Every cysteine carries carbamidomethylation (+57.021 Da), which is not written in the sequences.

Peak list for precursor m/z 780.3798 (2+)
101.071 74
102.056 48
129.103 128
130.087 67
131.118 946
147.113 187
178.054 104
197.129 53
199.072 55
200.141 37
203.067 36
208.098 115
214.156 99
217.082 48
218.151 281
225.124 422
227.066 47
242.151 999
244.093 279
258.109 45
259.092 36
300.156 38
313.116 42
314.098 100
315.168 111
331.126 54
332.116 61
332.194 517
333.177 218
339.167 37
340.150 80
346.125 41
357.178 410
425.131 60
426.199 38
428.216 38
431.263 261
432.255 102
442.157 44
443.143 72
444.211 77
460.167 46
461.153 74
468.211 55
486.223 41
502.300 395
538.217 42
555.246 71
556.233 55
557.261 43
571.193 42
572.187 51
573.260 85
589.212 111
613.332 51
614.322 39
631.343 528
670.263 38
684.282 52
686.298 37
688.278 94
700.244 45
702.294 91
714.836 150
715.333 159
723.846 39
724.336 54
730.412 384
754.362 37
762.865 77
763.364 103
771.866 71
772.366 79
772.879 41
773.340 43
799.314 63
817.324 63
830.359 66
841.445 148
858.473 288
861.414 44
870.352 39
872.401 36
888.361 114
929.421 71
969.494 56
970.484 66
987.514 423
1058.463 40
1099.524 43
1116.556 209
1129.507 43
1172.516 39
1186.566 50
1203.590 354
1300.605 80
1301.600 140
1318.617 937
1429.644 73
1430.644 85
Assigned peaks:
| m/z | ion |
|---|---|
| 101.071 | immonium Q |
| 102.056 | immonium E |
| 129.103 | y1-H2O |
| 130.087 | y1-NH3 |
| 147.113 | y1 |
| 199.072 | internal SE-H2O |
| 200.141 | y2-H2O |
| 203.067 | internal DS |
| 214.156 | a2 |
| 217.082 | internal SE |
| 218.151 | y2 |
| 225.124 | b2-NH3 |
| 242.151 | b2 |
| 244.093 | internal QD |
| 258.109 | internal EQ |
| 259.092 | internal EE |
| 300.156 | internal VEA |
| 313.116 | internal QDS-H2O |
| 315.168 | y3-NH3 |
| 331.126 | internal QDS |
| 332.194 | y3 |
| 339.167 | b3-H2O |
| 340.150 | b3-NH3 |
| 346.125 | internal SEE |
| 357.178 | b3 |
| 426.199 | b4-H2O |
| 428.216 | internal QVEA |
| 431.263 | y4 |
| 444.211 | b4 |
| 460.167 | internal QDSE |
| 461.153 | internal DSEE |
| 486.223 | internal EEQV |
| 502.300 | y5 |
| 555.246 | b5-H2O |
| 613.332 | y6-H2O |
| 614.322 | y6-NH3 |
| 631.343 | y6 |
| 684.282 | b6-H2O |
| 702.294 | b6 |
| 714.836 | y13-H2O++ |
| 715.333 | y13-NH3++ |
| 723.846 | y13++ |
| 730.412 | y7 |
| 771.866 | precursor-NH3++ |
| 772.366 | precursor-NH3++ 13C |
| 830.359 | b7 |
| 841.445 | y8-NH3 |
| 858.473 | y8 |
| 929.421 | b8 |
| 970.484 | y9-NH3 |
| 987.514 | y9 |
| 1058.463 | b9 |
| 1099.524 | y10-NH3 |
| 1116.556 | y10 |
| 1129.507 | b10 |
| 1186.566 | y11-NH3 |
| 1203.590 | y11 |
| 1300.605 | y12-H2O |
| 1301.600 | y12-NH3 |
| 1318.617 | y12 |
| 1429.644 | y13-NH3 |
| 1430.644 | y13-NH3 13C |
Leading candidate: LQDSEEQVEAVNAK (90%)
Modified residues: none
Elemental formula: C64H106N18O27
Monoisotopic mass: 1558.7475 Da
Precursor mass error: -1.6 ppm
Explained intensity: 74%
Bond coverage: 13 of 13
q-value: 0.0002
Measured neutral mass: 1558.745 Da
Order not fixed by the main ion series: none

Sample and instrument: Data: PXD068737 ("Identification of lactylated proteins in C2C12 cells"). In terms of species, the sample is from Mus musculus. Conditions of this sample: strain: C2C12; material: cells; treatment: lactate; dose: 50 mM; extract: anti-lactyl-lysine immunoprecipitation. Enzyme used for proteolysis: trypsin. Run on Orbitrap Exploris 480, fragmented with HCD.